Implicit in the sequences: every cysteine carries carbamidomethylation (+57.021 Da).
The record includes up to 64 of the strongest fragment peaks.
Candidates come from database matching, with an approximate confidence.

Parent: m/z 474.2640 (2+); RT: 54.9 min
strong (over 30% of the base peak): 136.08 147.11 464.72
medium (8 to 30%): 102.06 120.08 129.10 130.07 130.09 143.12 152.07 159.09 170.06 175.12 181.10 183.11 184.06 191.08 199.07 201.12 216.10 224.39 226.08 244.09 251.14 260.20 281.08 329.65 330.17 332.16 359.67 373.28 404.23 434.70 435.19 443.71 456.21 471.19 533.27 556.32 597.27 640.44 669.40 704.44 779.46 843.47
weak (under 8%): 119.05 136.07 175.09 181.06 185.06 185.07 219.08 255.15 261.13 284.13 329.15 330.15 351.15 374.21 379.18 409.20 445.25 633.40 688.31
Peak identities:
m/z 147.11: y_1
m/z 260.20: y_2
m/z 373.28: y_3
m/z 633.40: y_5
m/z 704.44: y_6
m/z 244.09: b_2
m/z 129.10: y_1-18
m/z 130.09: y_1-17
m/z 640.44: y_6-64
m/z 226.08: b_2-18
m/z 216.10: a_2
m/z 102.06: E immonium
Possible peptides:
1. NEAM(+15.99)LLLK, 99%
Mods: oxidation on M4
Calculated monoisotopic mass: 946.5158 Da
Precursor mass error: -2.4 ppm
Explained intensity: 25%
Backbone bonds with an ion: 5 of 7
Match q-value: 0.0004
Residues the ladder does not order: N1-E2, M4-L5

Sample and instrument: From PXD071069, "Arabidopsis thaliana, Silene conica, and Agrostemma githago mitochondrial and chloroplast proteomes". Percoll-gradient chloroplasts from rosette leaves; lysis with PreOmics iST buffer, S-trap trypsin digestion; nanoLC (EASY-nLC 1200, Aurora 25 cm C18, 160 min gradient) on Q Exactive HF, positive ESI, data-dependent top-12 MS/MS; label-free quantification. Conditions of this sample: organism: Arabidopsis thaliana; strain: Col-0; material: purified chloroplasts from rosette leaves; time: about 9 weeks after sowing; medium: potting mix, short day (10 h light); extract: PreOmics iST lysis, S-trap tryptic digest. The protease used was trypsin. Fragmentation was carried out by HCD, with Q Exactive HF as the instrument.